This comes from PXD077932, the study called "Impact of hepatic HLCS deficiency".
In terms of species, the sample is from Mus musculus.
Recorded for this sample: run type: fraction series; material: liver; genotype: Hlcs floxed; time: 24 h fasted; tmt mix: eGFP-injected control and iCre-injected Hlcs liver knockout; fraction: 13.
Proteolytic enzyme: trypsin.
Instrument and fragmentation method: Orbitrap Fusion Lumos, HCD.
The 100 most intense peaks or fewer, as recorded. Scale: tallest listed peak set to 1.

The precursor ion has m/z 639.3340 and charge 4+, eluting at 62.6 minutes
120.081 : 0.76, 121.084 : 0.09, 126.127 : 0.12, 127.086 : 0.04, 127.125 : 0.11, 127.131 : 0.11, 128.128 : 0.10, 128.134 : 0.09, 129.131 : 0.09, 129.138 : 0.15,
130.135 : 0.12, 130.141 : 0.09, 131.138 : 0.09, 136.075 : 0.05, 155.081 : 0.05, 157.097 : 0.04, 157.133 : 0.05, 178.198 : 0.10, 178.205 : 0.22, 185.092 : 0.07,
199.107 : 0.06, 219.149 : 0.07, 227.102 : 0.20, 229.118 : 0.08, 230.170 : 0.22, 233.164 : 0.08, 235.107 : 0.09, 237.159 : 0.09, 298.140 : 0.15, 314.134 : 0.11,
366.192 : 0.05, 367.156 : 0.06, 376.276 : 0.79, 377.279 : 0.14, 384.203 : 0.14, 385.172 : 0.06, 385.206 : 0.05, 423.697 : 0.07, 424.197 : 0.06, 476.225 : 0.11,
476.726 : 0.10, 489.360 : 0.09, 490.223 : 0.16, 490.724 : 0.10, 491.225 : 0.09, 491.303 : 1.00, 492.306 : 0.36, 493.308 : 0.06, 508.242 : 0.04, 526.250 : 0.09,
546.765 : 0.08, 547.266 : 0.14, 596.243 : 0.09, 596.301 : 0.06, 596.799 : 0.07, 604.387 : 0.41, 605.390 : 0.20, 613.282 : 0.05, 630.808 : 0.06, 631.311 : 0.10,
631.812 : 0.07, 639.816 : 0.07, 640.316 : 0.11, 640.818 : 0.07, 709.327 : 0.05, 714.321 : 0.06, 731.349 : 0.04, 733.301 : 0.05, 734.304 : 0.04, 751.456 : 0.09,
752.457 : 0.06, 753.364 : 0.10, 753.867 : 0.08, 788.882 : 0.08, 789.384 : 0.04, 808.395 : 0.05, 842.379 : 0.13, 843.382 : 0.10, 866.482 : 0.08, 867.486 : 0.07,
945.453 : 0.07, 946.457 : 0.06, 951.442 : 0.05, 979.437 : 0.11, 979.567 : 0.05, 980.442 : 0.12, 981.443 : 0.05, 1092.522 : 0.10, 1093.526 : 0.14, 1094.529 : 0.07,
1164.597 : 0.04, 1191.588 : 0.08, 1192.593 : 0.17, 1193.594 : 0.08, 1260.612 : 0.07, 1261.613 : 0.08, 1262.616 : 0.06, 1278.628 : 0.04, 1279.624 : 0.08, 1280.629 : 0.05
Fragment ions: 376.276 is y1 +K[+229.1629]; 491.303 is y2 +D; 604.387 is y3 +L; 751.456 is y4 +F; 866.482 is y5 +D; 979.567 is y6 +L; 384.203 is b3 +FVH; 714.321 is b6 +SEN; 842.379 is b7 +Q; 979.437 is b8 +H; 490.223 is b8 2+; 1092.522 is b9 +L; 546.765 is b9 2+; 1191.588 is b10 +V; 596.301 is b10 2+; 1278.628 is b11 +S; 366.192 is b3-H2O; 1260.612 is b11-H2O; 630.808 is b11-H2O 2+; 219.149 is a2; 951.442 is a8; 157.097 is internal-SP-CO; 185.092 is internal-SP; 199.107 is internal-PE-CO; 227.102 is internal-PE; 229.118 is internal-LD; 298.140 is internal-PEA; 314.134 is internal-SPE; 385.172 is internal-SPEA; 526.250 is internal-PEALD; 120.081 is immonium F; 230.170 is intact tag; 126.127 is reporter ion; 127.125 is reporter ion; 127.131 is reporter ion; 128.128 is reporter ion; 128.134 is reporter ion; 129.131 is reporter ion; 129.138 is reporter ion; 130.135 is reporter ion; 130.141 is reporter ion; 131.138 is reporter ion; 121.084 is immonium F isotope; 377.279 is y1 isotope; 385.206 is b3 isotope; 490.724 is b8 2+ isotope; 491.225 is b8 2+ 2nd isotope; 492.306 is y2 isotope; 493.308 is y2 2nd isotope; 596.799 is b10 2+ isotope; 605.390 is y3 isotope; 752.457 is y4 isotope; 843.382 is b7 isotope; 867.486 is y5 isotope; 980.442 is b8 isotope; 981.443 is b8 2nd isotope; 1261.613 is b11-H2O isotope; 1262.616 is b11-H2O 2nd isotope
Match: FVHSENQHLVSPEALDFLDK[+229.1629]
P(correct): 99%
Monoisotopic mass: 2553.3066 Da; Mass error: +0.1 ppm; Bonds covered: 13 of 19; Protein match: Casein kinase II subunit alpha (Csnk2a1, Q60737); Location: 284-303; Taxon: Mus musculus